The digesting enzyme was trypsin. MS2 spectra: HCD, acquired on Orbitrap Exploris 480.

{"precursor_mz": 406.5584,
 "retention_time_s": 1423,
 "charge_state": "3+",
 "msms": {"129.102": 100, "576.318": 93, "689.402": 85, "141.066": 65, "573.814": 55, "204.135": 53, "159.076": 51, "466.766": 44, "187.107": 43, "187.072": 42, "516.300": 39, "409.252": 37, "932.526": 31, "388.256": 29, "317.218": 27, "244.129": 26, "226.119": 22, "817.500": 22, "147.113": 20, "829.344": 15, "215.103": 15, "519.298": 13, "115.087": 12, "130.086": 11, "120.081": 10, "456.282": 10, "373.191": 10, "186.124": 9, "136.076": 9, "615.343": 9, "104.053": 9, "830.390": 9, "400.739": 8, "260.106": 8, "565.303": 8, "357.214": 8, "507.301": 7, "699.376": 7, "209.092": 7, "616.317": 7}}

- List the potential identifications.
  ADVDKLGMALGK
How sure: very high

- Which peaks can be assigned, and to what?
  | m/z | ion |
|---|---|
| 104.053 | M immonium |
| 129.102 | y1-H2O |
| 130.086 | y1-NH3 |
| 147.113 | y1 |
| 159.076 | a2 |
| 186.124 | y2-H2O |
| 187.072 | b2 |
| 187.107 | y2-NH3 |
| 204.135 | y2 |
| 215.103 | internal DV |
| 244.129 | internal DK |
| 260.106 | internal GMA |
| 317.218 | y3 |
| 357.214 | internal DKL |
| 373.191 | internal LGMA |
| 388.256 | y4 |
| 400.739 | y8-NH3 2+ |
| 409.252 | y8 2+ |
| 456.282 | internal VDKL |
| 466.766 | y9 2+ |
| 516.300 | y10 2+ |
| 519.298 | y5 |
| 565.303 | y11-NH3 2+ |
| 573.814 | y11 2+ |
| 576.318 | y6 |
| 689.402 | y7 |
| 817.500 | y8 |
| 932.526 | y9 |

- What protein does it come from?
  Elongation factor G (fusA, F0REZ0, Cellulophaga lytica), residues 430 to 441.